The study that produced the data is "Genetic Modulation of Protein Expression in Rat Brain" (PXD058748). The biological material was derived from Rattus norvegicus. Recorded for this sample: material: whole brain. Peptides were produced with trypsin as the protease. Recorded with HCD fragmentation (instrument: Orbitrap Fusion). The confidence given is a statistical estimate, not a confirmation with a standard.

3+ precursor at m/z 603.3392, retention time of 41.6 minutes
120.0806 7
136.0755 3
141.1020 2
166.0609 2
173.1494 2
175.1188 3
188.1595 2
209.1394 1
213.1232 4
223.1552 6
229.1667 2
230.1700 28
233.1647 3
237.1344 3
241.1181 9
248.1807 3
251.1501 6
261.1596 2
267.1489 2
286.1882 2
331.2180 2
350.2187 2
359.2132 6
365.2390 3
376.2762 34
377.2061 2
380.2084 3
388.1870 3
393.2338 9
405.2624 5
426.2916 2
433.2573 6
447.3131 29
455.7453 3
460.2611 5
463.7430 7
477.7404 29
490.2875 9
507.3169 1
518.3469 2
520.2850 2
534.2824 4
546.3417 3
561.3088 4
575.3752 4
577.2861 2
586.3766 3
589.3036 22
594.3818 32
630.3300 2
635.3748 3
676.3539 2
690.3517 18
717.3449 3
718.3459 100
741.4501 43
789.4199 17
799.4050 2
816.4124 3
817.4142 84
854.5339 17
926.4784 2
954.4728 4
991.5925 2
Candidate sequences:
1. (tmt)-ETEEVHLFFAK(tmt) [99%]
PTMs: a TMT 6/10/11-plex tag on the N-terminus and a TMT 6/10/11-plex tag on K11; Mass error: +2.0 ppm; Intensity explained: 81%; Cleavages seen: 10 of 10; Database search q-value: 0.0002; From protein: Rho guanine nucleotide exchange factor 9 (Arhgef9, Q9QX73); Protein positions: 405-415; Protein's organism: Rattus norvegicus; Residues the ladder does not order: none
Annotated peaks:
120.0806 7 imm. F
136.0755 3 n/a
141.1020 2 n/a
166.0609 2 n/a
173.1494 2 n/a
175.1188 3 n/a
188.1595 2 n/a
209.1394 1 int. VH-CO
213.1232 4 n/a
223.1552 6 int. HL-CO
229.1667 2 n/a
230.1700 28 intact tag
233.1647 3 int. LF-CO
237.1344 3 int. VH
241.1181 9 n/a
248.1807 3 n/a
251.1501 6 int. HL
261.1596 2 int. LF
267.1489 2 n/a
286.1882 2 n/a
331.2180 2 a(1)
350.2187 2 int. VHL
359.2132 6 b(1)
365.2390 3 n/a
376.2762 34 y(1)
377.2061 2 n/a
380.2084 3 n/a
388.1870 3 n/a
393.2338 9 n/a
405.2624 5 n/a
426.2916 2 n/a
433.2573 6 n/a
447.3131 29 y(2)
455.7453 3 n/a
460.2611 5 b(2)
463.7430 7 n/a
477.7404 29 b(6)(2+)
490.2875 9 n/a
507.3169 1 n/a
518.3469 2 n/a
520.2850 2 n/a
534.2824 4 b(7)(2+)
546.3417 3 n/a
561.3088 4 a(3)
575.3752 4 n/a
577.2861 2 n/a
586.3766 3 n/a
589.3036 22 b(3)
594.3818 32 y(3)
630.3300 2 n/a
635.3748 3 n/a
676.3539 2 n/a
690.3517 18 a(4)
717.3449 3 n/a
718.3459 100 b(4)
741.4501 43 y(4)
789.4199 17 a(5)
799.4050 2 b(5)-H2O
816.4124 3 n/a
817.4142 84 b(5)
854.5339 17 y(5)
926.4784 2 a(6)
954.4728 4 b(6)
991.5925 2 y(6)